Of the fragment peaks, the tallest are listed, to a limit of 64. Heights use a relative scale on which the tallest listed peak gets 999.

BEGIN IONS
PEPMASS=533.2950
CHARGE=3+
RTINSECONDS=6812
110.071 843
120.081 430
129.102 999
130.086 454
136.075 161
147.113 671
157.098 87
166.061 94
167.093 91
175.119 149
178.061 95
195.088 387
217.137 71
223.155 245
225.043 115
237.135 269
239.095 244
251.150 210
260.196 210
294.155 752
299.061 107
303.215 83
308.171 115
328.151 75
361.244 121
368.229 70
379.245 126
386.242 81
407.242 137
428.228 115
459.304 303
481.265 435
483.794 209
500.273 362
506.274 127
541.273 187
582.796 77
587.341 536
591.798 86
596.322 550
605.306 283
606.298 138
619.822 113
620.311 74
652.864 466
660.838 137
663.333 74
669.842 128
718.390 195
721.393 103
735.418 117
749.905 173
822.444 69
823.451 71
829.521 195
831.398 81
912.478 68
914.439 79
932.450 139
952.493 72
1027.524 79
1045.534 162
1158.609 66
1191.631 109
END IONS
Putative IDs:
1. VGHIGLYRDPETLK, 99%
Modified residues: none
Formula: C72H116N20O21
Mass error: +0.5 ppm
Backbone bonds with an ion: 8 of 13
From protein: Uracil phosphoribosyltransferase (upp, P67395)
Neutral mass: 1596.863 Da
Order not shown by the fragments: G5-D9, P10-E11
Fragment ions:
y1	147.113
y2	260.196
y3	361.244
y5	587.341
y10	1191.631
y10++	596.322
y11++	652.864
y12++	721.393
y12+++	481.265
y13++	749.905
y13+++	500.273
b2	157.098
b3	294.155
b4	407.242
b9++	506.274
b12++	669.842
y1-NH3	130.086
y4-NH3++	237.135
b12-H2O++	660.838
a2	129.102
a4	379.245
int(GH-CO)	167.093
int(GH)	195.088
int(HI-CO)	223.155
int(HI)	251.150
int(GHI)	308.171
int(PET)	328.151
Imm-H	110.071
Imm-Y	136.075

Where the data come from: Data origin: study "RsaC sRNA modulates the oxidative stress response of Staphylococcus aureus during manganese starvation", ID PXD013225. Species: Staphylococcus aureus. Sample details: material: cytoplasmic proteins; method: label-free nanoLC-MS/MS. Digestion was done with trypsin.